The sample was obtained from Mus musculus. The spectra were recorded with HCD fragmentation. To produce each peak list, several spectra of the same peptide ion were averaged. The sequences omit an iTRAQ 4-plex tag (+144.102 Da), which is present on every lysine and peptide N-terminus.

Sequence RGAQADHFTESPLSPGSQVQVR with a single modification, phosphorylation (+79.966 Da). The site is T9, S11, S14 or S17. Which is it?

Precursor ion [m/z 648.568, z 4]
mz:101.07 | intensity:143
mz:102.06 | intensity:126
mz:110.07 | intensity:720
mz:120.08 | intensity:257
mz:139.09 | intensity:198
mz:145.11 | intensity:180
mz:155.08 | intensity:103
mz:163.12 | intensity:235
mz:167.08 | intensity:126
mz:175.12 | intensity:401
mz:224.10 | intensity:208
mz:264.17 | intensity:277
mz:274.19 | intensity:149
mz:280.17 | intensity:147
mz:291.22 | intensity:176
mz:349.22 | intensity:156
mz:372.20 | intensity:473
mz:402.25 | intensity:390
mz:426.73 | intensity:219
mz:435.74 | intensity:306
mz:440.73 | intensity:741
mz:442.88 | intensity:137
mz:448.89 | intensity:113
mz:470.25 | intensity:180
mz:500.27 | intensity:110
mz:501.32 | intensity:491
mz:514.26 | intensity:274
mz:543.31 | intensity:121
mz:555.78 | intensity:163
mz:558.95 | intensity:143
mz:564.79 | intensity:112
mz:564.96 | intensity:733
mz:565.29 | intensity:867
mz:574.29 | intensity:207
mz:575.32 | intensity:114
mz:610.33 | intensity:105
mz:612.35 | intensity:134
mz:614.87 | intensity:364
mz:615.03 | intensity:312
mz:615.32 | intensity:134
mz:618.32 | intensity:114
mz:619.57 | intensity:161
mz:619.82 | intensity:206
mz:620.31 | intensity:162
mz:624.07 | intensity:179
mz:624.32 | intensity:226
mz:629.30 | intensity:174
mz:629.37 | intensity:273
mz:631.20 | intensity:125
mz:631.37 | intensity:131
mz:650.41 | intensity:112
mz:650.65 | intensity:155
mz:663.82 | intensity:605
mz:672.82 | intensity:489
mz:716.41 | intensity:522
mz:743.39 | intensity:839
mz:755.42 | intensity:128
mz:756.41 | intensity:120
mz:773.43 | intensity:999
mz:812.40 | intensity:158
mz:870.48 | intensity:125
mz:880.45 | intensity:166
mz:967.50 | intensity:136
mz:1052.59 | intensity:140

ion(s): b11+++ at 448.89 and b11++ at 672.82 | fits: S14 | does not fit: S11. Localization to S14 is in line with y8++ at 435.74, y6 at 716.41 and y7 at 773.43; localization to S17 is not. The modification must be on S14, not on T9, to fit b11+++ at 448.89, b9++ at 564.79 and b11++ at 672.82. The site is S14, and the peptide is written RGAQADHFTESPLS(+79.97)PGSQVQVR.

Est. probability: 0.98
Assigned peaks:
mz,ion
101.07,imm Q
102.06,imm E
110.07,imm H
120.08,imm F
145.11,whole tag
155.08,internal PG
175.12,y1
274.19,y2
372.20,b6++
402.25,y3
426.73,y8-H2O++
435.74,y8++
440.73,b7++
448.89,b11+++
470.25,y9-H3PO4++
501.32,y4
514.26,b8++
555.78,b9-H2O++
564.79,b9++
575.32,y11-H3PO4++
612.35,y5-NH3
624.07,p-H3PO4++++
624.32,p-H3PO4++++ iso1
629.37,y5
663.82,b11-H2O++
672.82,b11++
716.41,y6
743.39,b6
755.42,y7-H2O
756.41,y7-H2O iso1
773.43,y7
812.40,b14-H3PO4++
870.48,y8
880.45,b7
1052.59,y10-H3PO4